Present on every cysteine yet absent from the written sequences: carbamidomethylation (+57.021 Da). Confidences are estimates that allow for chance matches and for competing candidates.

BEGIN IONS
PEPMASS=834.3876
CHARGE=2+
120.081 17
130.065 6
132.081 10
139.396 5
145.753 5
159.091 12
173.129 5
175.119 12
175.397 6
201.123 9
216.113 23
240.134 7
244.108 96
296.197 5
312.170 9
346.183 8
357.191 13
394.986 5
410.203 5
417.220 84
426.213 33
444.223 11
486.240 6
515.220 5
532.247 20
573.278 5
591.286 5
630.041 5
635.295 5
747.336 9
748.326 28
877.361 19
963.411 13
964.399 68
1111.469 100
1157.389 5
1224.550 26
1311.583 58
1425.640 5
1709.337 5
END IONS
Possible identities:
#1 GWLSLFSESEN[Deamidated]AGNR 99%
Mods: deamidation on N11
Error: +1.2 ppm
Share of listed intensity explained: 83%
Bonds covered: 11 of 14
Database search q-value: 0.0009
From protein: Ammonia monooxygenase subunit B (amoB, A0A060HVN7)
Residues whose order the peaks leave open: G1-W2, S9-E10, G13-N14
Assigned peaks: y10 at 1111.47, b2 at 244.11, y4 at 417.22, y9 at 964.40, y12 at 1311.58, b4-H2O at 426.21, y7 at 748.33, y11 at 1224.55, a2 at 216.11, y5 at 532.25, y8 at 877.36, immonium F at 120.08, b3 at 357.19, immonium W at 159.09, y1 at 175.12, b4 at 444.22, internal LS at 201.12, y3 at 346.18, y5-NH3 at 515.22, internal LS-CO at 173.13

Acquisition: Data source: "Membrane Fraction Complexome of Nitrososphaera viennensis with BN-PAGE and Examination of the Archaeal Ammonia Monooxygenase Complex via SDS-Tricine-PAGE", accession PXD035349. Material from Nitrososphaera viennensis EN76 was analysed. Sample details: strain: EN76; material: membrane fraction; medium: freshwater medium with ammonium chloride and pyruvate; setting: continuous bioreactor culture; extract: n-dodecyl-beta-D-maltoside solubilised membrane proteins, gel bands. enzyme=trypsin. Instrument for these spectra: Q Exactive HF. Fragment m/z values are singly charged equivalents where a charge could be assigned, and as recorded otherwise.